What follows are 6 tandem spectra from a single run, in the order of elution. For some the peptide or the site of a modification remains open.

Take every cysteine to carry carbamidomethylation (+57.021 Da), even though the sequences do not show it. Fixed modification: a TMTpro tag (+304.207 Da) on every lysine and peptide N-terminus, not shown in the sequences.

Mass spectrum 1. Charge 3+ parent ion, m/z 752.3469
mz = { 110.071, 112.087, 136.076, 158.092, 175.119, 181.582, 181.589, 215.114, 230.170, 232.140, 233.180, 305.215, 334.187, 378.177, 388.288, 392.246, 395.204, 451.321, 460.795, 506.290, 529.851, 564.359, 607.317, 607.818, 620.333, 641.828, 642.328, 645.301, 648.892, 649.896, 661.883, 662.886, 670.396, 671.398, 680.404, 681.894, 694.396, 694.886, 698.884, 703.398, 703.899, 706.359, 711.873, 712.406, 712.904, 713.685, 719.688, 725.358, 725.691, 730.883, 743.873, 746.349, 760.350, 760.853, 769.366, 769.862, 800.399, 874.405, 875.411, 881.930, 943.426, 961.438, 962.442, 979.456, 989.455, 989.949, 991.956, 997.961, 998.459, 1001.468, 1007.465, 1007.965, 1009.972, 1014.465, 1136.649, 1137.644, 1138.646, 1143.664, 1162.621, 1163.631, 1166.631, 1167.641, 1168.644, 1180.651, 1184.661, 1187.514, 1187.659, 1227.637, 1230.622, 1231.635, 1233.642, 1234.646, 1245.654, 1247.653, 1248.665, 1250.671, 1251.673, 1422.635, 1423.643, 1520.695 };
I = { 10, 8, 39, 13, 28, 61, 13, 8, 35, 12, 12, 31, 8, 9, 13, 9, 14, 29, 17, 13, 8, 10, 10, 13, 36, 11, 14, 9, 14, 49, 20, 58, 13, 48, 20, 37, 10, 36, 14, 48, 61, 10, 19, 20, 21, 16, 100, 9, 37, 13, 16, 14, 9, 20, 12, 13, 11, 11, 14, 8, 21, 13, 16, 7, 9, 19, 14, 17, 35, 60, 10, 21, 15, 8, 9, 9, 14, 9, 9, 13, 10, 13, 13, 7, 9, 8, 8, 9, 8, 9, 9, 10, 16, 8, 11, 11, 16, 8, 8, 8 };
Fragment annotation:
* 175.119 = y1 +R
* 232.140 = y2 +G
* 395.204 = y3 +Y
* 645.301 = y5 +SY
* 746.349 = y6 +T
* 874.405 = y7 +Q
* 392.246 = b1 +S
* 506.290 = b2 +N
* 620.333 = b3 +N
* 607.317 = b8^2
* 158.092 = y1-NH3
* 215.114 = y2-NH3
* 378.177 = y3-NH3
* 943.426 = y8-H3PO4
* 641.828 = b9-H3PO4^2
* 112.087 = immonium R-NH3
* 136.076 = immonium Y
* 305.215 = whole tag
* 607.818 = b8^2 iso1
* 642.328 = b9-H3PO4^2 iso1
* 875.411 = y7 iso1
Sequences that fit:
#1 SNNPPRQDS(ph)QTSYYGR as its M+1 isotope 90%
Modified residues: phosphorylation on S9
Molecular formula: C85[13C]7H142N27[15N]2O35P
Calculated monoisotopic mass: 2253.0136 Da
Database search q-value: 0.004
Species: Plasmodium falciparum
Measured neutral mass: 2254.019 Da (M+1 peak)

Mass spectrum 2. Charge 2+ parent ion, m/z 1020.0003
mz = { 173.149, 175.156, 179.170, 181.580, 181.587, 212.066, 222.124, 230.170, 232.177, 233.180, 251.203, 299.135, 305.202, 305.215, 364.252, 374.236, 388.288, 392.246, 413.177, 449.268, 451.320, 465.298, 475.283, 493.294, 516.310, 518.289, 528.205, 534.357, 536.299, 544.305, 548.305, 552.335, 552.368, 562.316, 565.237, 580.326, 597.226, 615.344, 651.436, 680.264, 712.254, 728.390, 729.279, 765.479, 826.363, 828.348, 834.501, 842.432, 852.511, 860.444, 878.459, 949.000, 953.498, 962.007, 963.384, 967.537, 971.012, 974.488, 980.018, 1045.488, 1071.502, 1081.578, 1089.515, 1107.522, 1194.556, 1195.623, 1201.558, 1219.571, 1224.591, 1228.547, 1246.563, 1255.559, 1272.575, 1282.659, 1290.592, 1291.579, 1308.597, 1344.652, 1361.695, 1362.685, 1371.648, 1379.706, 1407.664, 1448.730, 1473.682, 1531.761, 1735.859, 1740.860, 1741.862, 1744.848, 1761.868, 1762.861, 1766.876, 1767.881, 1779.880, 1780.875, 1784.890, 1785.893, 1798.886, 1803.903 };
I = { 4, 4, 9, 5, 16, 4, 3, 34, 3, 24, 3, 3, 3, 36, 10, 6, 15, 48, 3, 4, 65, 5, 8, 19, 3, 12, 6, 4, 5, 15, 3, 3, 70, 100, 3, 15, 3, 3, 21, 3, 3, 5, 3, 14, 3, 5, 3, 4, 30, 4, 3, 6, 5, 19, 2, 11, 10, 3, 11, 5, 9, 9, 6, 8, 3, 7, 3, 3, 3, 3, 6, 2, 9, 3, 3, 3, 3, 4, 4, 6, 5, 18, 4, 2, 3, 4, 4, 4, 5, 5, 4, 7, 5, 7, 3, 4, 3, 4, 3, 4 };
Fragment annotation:
* 451.320 = y1 +K
* 552.368 = y2 +T
* 651.436 = y3 +V
* 765.479 = y4 +N
* 852.511 = y5 +S
* 967.537 = y6 +D
* 1081.578 = y7 +N
* 1195.623 = y8 +N
* 1282.659 = y9 +S
* 1379.706 = y10 +P
* 392.246 = b1 +S
* 493.294 = b2 +T
* 534.357 = y2-H2O
* 834.501 = y5-H2O
* 1361.695 = y10-H2O
* 1362.685 = y10-NH3
* 1448.730 = y11-H3PO4
* 475.283 = b2-H2O
* 562.316 = b3-H3PO4
* 826.363 = b5-H2O
* 860.444 = b6-H3PO4
* 974.488 = b7-H3PO4
* 1089.515 = b8-H3PO4
* 1290.592 = b10-H3PO4
* 364.252 = a1
* 465.298 = a2
* 971.012 = p-H3PO4^2
* 299.135 = internal PSN
* 413.177 = internal PSNN
* 528.205 = internal PSNND
* 305.215 = whole tag
Sequences that fit:
#1 STS(ph)PSNNDSNVTK 98%
Modified residues: phosphorylation on S3
Molecular formula: C68[13C]14H138N19[15N]4O34P
Calculated monoisotopic mass: 2037.9865 Da
Species: Plasmodium falciparum
Measured neutral mass: 2037.986 Da

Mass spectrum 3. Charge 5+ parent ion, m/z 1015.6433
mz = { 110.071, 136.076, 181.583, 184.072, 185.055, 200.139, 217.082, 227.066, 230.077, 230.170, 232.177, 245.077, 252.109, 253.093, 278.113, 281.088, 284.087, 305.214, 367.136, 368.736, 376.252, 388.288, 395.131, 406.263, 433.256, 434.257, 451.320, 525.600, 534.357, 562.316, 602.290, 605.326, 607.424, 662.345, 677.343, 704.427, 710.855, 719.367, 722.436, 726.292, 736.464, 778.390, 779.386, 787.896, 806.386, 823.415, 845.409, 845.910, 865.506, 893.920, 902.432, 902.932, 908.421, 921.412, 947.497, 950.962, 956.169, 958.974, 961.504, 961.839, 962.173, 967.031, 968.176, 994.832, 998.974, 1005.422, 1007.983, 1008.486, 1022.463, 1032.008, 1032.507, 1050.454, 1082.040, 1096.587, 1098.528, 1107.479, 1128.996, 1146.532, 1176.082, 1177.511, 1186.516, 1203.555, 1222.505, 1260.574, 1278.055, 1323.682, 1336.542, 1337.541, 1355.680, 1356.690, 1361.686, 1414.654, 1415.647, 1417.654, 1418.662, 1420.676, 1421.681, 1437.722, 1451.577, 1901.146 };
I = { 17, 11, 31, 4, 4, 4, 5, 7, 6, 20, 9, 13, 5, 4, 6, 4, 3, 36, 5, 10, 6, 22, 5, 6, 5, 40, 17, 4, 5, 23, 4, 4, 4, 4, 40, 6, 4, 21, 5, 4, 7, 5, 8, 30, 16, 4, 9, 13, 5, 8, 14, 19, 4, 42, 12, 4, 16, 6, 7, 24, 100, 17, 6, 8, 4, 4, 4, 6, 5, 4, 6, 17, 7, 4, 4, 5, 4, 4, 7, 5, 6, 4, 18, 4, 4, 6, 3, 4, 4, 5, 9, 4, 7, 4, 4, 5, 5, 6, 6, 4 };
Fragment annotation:
* 451.320 = y1 +K
* 607.424 = y2 +R
* 736.464 = y3 +E
* 368.736 = y3^2
* 865.506 = y4 +E
* 433.256 = y4^2
* 605.326 = y7^2 +NTE
* 1323.682 = y8 +N
* 662.345 = y8^2
* 1437.722 = y9 +N
* 719.367 = y9^2
* 787.896 = y10^2 +H
* 525.600 = y10^3
* 845.409 = y11^2 +D
* 902.432 = y12^2 +N
* 958.974 = y13^2 +L
* 434.257 = b1 +E
* 562.316 = b2 +Q
* 677.343 = b3 +D
* 806.386 = b4 +E
* 921.412 = b5 +D
* 1050.454 = b6 +E
* 1107.479 = b7 +G
* 1222.505 = b8 +D
* 1336.542 = b9 +N
* 1451.577 = b10 +D
* 1128.996 = b14^2
* 710.855 = y9-NH3^2
* 779.386 = y10-NH3^2
* 893.920 = y12-NH3^2
* 1177.511 = b15-NH3^2
* 406.263 = a1
* 778.390 = a4
* 1022.463 = a6
* 217.082 = internal DE-CO
* 227.066 = internal DE-H2O
* 230.077 = internal DN
* 245.077 = internal DE
* 252.109 = internal HN
* 253.093 = internal DH
* 278.113 = internal NY
* 367.136 = internal NDH
* 110.071 = immonium H
* 136.076 = immonium Y
* 305.214 = whole tag
* 845.910 = y11^2 iso1
* 902.932 = y12^2 iso1
* 1337.541 = b9 iso1
Sequences that fit:
#1 EQDEDEGDNDEEDKNS(ph)NNNYNLNDHNNNTEEERK as its M+1 isotope 30%
#2 EQDEDEGDNDEEDKN(deam)S(ph)NNNYNLNDHNNNTEEERK 20%
#3 EQDEDEGDNDEEDKNS(ph)N(deam)NNYNLNDHNNNTEEERK 10%
#4 EQDEDEGDNDEEDKNS(ph)NNNYN(deam)LNDHNNNTEEERK 10%
Measured neutral mass: 5073.180 Da (M+1 peak)

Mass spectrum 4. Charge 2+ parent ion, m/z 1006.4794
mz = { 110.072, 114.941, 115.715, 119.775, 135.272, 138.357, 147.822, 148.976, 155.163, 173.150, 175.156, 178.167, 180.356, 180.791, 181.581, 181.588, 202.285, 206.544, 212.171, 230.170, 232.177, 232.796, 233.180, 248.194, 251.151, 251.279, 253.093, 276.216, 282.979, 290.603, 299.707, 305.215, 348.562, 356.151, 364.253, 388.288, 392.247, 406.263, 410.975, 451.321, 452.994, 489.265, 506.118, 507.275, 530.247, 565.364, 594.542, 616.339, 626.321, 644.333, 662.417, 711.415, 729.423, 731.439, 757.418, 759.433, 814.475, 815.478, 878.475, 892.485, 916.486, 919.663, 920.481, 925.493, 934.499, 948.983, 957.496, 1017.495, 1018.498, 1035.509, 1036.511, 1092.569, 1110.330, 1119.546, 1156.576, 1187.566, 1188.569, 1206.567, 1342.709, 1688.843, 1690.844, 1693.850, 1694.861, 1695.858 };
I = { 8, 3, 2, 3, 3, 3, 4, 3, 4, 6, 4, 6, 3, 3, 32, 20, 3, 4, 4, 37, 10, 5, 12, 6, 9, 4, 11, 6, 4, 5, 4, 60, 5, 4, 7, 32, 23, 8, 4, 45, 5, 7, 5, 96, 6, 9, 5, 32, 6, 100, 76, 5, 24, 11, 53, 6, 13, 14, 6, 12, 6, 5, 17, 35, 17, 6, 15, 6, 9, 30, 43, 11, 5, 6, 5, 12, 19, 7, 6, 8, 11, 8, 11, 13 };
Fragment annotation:
* 451.321 = y1 +K
* 565.364 = y2 +N
* 662.417 = y3 +P
* 392.247 = b1 +S
* 507.275 = b2 +D
* 644.333 = b3 +H
* 757.418 = b4 +I
* 920.481 = b5 +Y
* 1035.509 = b6 +D
* 731.439 = y4-H3PO4
* 878.475 = y5-H3PO4
* 1156.576 = y7-H3PO4
* 489.265 = b2-H2O
* 626.321 = b3-H2O
* 1017.495 = b6-H2O
* 364.253 = a1
* 616.339 = a3
* 729.423 = a4
* 892.485 = a5
* 251.151 = internal HI
* 253.093 = internal DH
* 110.072 = immonium H
* 305.215 = whole tag
* 1018.498 = b6-H2O iso1
* 1036.511 = b6 iso1
Sequences that fit:
#1 SDHIYDM(ox)S(ph)PNK as its M+1 isotope 99%
Modified residues: oxidation on M7 and phosphorylation on S8
Molecular formula: C71[13C]14H134N17[15N]4O30PS
Calculated monoisotopic mass: 2009.9415 Da
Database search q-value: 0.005
Species: Plasmodium falciparum
Measured neutral mass: 2010.944 Da (M+1 peak)

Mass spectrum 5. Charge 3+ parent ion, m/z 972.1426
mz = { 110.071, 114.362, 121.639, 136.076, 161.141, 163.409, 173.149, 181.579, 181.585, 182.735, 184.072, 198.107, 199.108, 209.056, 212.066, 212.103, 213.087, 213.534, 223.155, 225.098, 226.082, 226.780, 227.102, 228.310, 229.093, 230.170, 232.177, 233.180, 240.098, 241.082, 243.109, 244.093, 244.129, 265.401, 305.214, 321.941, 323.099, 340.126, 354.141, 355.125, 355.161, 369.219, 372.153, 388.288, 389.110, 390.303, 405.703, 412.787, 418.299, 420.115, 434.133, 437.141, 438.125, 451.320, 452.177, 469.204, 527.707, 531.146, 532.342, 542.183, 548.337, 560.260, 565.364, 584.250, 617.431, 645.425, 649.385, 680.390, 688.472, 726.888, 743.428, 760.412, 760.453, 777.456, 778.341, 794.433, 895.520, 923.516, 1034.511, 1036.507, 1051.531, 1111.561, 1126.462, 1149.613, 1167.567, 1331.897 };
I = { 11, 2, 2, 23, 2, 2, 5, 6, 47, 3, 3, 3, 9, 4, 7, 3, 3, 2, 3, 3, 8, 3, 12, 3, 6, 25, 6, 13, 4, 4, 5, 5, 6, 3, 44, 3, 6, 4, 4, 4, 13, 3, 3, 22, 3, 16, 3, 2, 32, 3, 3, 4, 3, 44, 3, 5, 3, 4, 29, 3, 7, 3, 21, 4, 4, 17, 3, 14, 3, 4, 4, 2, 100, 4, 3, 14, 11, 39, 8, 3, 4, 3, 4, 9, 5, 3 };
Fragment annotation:
* 451.320 = y1 +K
* 565.364 = y2 +N
* 680.390 = y3 +D
* 794.433 = y4 +N
* 1051.531 = y6 +QE
* 418.299 = b1 +I
* 532.342 = b2 +N
* 645.425 = b3 +L
* 760.453 = b4 +D
* 923.516 = b5 +Y
* 1149.613 = b7 +PE
* 548.337 = y2-NH3
* 1034.511 = y6-NH3
* 743.428 = b4-NH3
* 390.303 = a1
* 617.431 = a3
* 895.520 = a5
* 199.108 = internal PE-CO
* 227.102 = internal PE
* 229.093 = internal NN
* 243.109 = internal QN
* 244.093 = internal QD
* 354.141 = internal EQN-H2O
* 355.161 = internal PEQ
* 372.153 = internal EQN
* 469.204 = internal PEQN
* 136.076 = immonium Y
* 305.214 = whole tag
Sequences that fit:
#1 INLDYPEQNNNQDQENDNK as its M+1 isotope 90%
Modified residues: only the fixed ones
Molecular formula: C109[13C]14H191N31[15N]4O46
Calculated monoisotopic mass: 2912.4034 Da
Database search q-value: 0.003
Species: Plasmodium falciparum
Measured neutral mass: 2913.406 Da (M+1 peak)

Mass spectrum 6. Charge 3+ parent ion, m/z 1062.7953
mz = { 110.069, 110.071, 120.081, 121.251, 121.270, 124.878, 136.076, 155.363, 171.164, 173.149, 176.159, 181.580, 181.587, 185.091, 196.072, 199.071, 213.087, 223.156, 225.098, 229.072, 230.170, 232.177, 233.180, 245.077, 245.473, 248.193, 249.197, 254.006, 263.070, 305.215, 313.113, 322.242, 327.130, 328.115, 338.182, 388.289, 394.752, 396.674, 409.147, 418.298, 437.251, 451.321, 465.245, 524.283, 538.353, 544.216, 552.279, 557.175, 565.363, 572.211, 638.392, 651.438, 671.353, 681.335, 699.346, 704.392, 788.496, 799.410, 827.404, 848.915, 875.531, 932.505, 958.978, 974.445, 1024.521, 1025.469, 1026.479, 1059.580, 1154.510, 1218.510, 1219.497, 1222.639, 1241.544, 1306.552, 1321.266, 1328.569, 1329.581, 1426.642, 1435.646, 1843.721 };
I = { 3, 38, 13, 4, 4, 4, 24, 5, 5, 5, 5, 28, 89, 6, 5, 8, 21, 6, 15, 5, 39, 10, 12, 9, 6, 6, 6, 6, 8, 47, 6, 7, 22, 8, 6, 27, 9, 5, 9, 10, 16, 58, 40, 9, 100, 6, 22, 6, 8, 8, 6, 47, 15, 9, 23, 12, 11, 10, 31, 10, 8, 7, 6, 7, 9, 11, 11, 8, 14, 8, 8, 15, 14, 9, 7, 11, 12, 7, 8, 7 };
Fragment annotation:
* 451.321 = y1 +K
* 538.353 = y2 +S
* 651.438 = y3 +L
* 788.496 = y4 +H
* 394.752 = y4^2
* 875.531 = y5 +S
* 465.245 = b1 +C
* 552.279 = b2 +S
* 699.346 = b3 +F
* 827.404 = b4 +Q
* 974.445 = b5 +M(ox)
* 1218.510 = b7 +DE
* 1059.580 = y7-H3PO4
* 1222.639 = y8-H3PO4
* 681.335 = b3-H2O
* 1025.469 = b6-CH4SO
* 1154.510 = b7-CH4SO
* 1241.544 = b8-CH4SO
* 1328.569 = b9-CH4SO
* 437.251 = a1
* 524.283 = a2
* 671.353 = a3
* 799.410 = a4
* 185.091 = internal SP
* 213.087 = internal PD
* 225.098 = internal SH
* 245.077 = internal DE
* 263.070 = internal M(ox)D
* 327.130 = internal PDN
* 338.182 = internal SHL
* 110.071 = immonium H
* 120.081 = immonium F
* 136.076 = immonium Y
* 305.215 = whole tag
* 1026.479 = b6-CH4SO iso1
* 1329.581 = b9-CH4SO iso1
Sequences that fit:
#1 CSFQM(ox)DESSPDNFYS(ph)DSHLSK as its M+1 isotope 85%
#2 CSFQM(ox)DESS(ph)PDNFYSDSHLSK as its M+1 isotope 5%
Modified residues: oxidation on M5 and phosphorylation on S15
Molecular formula: C120[13C]14H200N29[15N]4O50PS2
Calculated monoisotopic mass: 3184.3652 Da
Species: Plasmodium falciparum
Measured neutral mass: 3185.364 Da (M+1 peak)

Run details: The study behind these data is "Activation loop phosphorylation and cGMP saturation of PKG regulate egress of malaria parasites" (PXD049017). The specimen is from Plasmodium falciparum 3D7. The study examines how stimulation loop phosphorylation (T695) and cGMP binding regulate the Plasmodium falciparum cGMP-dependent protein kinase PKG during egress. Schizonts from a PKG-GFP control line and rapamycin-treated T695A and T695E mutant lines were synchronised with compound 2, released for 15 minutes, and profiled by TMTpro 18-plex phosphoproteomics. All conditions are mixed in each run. Experimental condition: strain: 3D7; material: schizonts; treatment: compound 2 for 2 h then washout for 15 min; extract: phosphopeptides (SMOAC TiO2 and Fe-NTA), high pH reversed-phase fraction; tmt mix: PKG-GFP control, pkg T695A and pkg T695E lines (rapamycin treated), 3 biological x 2 technical replicates; fraction: 4. Protein digestion was performed with trypsin. Data were collected with HCD fragmentation on Orbitrap Eclipse.